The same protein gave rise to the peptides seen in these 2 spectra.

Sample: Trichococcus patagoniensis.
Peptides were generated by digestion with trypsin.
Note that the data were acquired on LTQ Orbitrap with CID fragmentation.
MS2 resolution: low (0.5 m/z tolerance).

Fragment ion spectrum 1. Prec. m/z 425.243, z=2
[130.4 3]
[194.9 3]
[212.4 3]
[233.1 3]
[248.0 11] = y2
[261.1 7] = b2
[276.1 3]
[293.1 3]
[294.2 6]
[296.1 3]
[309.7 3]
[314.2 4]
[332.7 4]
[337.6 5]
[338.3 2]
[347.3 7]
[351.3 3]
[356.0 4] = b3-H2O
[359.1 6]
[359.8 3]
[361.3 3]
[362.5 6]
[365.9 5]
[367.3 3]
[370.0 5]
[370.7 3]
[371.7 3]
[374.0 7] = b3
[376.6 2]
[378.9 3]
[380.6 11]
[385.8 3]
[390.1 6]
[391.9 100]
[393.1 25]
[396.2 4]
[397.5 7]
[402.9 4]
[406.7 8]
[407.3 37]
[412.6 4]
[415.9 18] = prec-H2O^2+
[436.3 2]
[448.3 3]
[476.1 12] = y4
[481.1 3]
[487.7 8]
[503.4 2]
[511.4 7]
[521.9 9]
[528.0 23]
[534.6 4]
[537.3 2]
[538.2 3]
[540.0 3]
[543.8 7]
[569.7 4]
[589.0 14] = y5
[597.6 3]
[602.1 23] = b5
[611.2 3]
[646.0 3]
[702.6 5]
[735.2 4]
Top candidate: M(+15.99)LLIDTK
Estimated confidence: fairly confident

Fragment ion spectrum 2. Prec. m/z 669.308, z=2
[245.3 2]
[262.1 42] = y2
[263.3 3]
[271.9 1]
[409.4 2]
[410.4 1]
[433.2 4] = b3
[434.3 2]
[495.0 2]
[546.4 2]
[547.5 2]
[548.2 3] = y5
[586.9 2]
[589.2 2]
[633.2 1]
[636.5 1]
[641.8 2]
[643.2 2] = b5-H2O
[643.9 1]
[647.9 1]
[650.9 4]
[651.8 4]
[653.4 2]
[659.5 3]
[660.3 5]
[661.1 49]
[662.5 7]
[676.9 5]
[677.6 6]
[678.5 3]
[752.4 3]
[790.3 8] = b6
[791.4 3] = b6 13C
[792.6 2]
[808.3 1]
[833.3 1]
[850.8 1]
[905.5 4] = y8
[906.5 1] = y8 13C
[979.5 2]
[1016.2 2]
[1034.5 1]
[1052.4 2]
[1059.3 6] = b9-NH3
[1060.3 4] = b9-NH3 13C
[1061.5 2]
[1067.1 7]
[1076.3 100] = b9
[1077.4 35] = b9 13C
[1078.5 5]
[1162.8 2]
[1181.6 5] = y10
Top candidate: RFELDENGDSR
Estimated confidence: confident

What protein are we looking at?
Glutamate synthase (NADH) large subunit (C8U37_10539, A0A2T5IMV9).